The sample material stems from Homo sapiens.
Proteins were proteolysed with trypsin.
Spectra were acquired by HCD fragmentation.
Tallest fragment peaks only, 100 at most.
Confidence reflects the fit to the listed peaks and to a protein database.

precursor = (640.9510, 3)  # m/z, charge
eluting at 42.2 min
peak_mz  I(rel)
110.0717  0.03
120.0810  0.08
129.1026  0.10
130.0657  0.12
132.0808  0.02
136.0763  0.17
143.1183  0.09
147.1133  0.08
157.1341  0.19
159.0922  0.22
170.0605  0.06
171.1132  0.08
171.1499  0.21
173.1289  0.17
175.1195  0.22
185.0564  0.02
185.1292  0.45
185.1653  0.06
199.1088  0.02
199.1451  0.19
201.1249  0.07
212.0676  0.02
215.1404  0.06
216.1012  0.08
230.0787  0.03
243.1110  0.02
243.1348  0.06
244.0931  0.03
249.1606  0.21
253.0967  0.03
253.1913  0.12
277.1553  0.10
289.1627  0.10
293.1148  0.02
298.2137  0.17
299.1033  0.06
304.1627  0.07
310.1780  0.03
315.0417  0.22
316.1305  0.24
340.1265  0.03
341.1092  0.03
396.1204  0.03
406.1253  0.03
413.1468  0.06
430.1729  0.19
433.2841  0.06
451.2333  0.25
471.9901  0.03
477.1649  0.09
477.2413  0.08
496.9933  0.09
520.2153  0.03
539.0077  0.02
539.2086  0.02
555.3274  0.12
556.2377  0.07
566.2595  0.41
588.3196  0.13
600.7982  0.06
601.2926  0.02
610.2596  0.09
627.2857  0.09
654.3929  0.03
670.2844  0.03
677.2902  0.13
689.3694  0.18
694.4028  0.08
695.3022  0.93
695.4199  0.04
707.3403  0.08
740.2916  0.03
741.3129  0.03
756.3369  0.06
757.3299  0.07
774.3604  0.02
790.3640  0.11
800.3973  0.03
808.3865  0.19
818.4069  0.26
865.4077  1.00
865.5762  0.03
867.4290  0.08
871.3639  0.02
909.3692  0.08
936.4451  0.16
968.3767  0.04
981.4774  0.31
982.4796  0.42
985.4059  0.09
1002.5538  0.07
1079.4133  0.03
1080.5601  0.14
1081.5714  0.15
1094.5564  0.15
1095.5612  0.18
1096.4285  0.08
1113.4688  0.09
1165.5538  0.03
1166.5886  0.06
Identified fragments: 175.1195 y1, 304.1627 y2, 451.2333 y3, 566.2595 y4, 695.3022 y5, 808.3865 y6, 865.4077 y7, 936.4451 y8, 316.1305 b2, 430.1729 b3, 871.3639 b7, 985.4059 b8, 1113.4688 b10, 677.2902 y5-H2O, 413.1468 b3-NH3, 610.2596 b5-H2O, 740.2916 b6-NH3, 968.3767 b8-NH3, 1096.4285 b10-NH3, 143.1183 internal GL-CO, 171.1132 internal GL, 199.1088 internal PT, 215.1404 internal LE-CO, 243.1110 internal NAG, 243.1348 internal LE, 244.0931 internal EN, 556.2377 internal PTQ(+0.98)NN, 120.0810 F immonium, 159.0922 W immonium
Best candidate: WENPTQ(+0.98)NNAGLEDFER
Certainty: 0.55
Competing matches: WENPTQN(+0.98)NAGLEDFER (0.35); WENPTQNN(+0.98)AGLEDFER (0.05)
Protein match: cAMP-dependent protein kinase catalytic subunit beta (PRKACB, P22694)
Position in protein: 31-46
Organism: Homo sapiens